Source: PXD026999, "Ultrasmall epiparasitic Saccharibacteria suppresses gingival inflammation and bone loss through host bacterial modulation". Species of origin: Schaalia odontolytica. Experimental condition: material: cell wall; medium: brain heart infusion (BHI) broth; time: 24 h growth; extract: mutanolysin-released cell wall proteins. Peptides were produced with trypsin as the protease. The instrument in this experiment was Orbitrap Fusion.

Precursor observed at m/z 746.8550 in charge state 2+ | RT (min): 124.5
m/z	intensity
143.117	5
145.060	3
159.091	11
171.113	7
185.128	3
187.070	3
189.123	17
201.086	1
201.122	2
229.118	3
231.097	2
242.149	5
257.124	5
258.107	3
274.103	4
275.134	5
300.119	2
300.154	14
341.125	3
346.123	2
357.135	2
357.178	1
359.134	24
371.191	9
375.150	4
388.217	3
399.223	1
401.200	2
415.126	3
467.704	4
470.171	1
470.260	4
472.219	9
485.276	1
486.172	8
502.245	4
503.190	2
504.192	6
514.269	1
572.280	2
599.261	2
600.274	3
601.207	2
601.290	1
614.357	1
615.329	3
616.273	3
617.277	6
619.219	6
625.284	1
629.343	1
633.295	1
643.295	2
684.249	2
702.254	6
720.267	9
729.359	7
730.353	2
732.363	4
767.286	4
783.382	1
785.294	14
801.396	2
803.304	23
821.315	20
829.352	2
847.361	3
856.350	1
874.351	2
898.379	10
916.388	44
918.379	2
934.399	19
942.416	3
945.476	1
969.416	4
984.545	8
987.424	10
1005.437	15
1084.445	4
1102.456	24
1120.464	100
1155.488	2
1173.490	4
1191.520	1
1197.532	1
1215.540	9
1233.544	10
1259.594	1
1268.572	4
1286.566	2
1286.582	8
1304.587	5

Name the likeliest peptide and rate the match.
SGETEDTTIADLAVA - very strong, 99%

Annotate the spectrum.
b2 145.060 | y2-18 171.113 | internal-IA 185.128 | internal-GE 187.070 | y2 189.123 | internal-DL-28 201.122 | internal-DL 229.118 | internal-ET 231.097 | y3-18 242.149 | b3 274.103 | internal-IAD 300.154 | internal-TED 346.123 | internal-ADLA 371.191 | b4 375.150 | internal-DLAV 399.223 | internal-TIAD 401.200 | y5-18 470.260 | b5 504.192 | b6-18 601.207 | b6 619.219 | b7-18 702.254 | b7 720.267 | b8-18 803.304 | b8 821.315 | b9-18 916.388 | b9 934.399 | b10-18 987.424 | b10 1005.437 | b11-18 1102.456 | b11 1120.464 | b12-18 1215.540 | b12 1233.544 | b13-18 1286.582 | b13 1304.587

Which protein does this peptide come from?
Enolase (eno, A0A2X0U5Q7), residues 386 to 400.